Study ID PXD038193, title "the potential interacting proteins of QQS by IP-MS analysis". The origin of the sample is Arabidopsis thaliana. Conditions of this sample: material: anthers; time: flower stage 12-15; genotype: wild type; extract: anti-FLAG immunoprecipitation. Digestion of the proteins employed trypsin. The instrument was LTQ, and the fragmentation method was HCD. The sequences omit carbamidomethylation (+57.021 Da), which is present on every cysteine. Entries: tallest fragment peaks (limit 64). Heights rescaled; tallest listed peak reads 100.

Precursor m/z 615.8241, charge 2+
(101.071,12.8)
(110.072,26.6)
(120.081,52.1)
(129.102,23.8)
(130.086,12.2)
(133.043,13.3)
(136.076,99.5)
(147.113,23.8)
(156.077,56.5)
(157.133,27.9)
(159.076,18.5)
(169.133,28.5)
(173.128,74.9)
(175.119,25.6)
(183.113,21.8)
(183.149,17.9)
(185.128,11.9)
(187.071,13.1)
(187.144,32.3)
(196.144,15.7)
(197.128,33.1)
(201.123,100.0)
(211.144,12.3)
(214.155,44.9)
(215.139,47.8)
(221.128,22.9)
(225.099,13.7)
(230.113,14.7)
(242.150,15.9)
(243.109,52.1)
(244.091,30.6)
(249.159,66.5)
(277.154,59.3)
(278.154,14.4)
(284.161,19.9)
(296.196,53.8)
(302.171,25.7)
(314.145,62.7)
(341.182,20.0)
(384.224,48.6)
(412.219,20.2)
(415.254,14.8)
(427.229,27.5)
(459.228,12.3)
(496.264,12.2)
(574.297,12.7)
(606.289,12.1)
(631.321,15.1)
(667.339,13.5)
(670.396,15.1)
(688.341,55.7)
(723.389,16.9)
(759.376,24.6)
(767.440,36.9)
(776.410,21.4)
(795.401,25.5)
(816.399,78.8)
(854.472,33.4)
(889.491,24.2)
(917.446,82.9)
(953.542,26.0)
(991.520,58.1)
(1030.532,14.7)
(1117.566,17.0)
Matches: {"ISITGAGGFIASH": "99%"}
Modified residues: none; Chemical formula: C55H87N15O17; Calculated monoisotopic mass: 1229.6404 Da; Matched intensity: 54%; Bond coverage: 12 of 12; Protein match: GDP-mannose 3,5-epimerase (At5g28840, Q93VR3); Location: 30-42; Species: Arabidopsis thaliana; Precursor neutral mass: 1229.634 Da; Cleavage: one end was not made by the enzyme; Stretches of unproven order: none
Identified fragments: 110.072 immonium H; 120.081 immonium F; 156.077 y1; 157.133 int. IA-CO; 159.076 int. TG; 173.128 a2; 183.113 b2-H2O; 185.128 int. IA; 187.144 int. IT-CO; 197.128 int. IT-H2O; 201.123 b2; 215.139 int. IT; 225.099 y2-H2O; 230.113 int. TGA; 243.109 y2; 284.161 int. SIT-H2O; 296.196 b3-H2O; 302.171 int. SIT; 314.145 y3; 415.254 b4; 427.229 y4; 459.228 y10++; 574.297 y5; 631.321 y6; 688.341 y7; 759.376 y8; 816.399 y9; 917.446 y10; 1030.532 y11; 1117.566 y12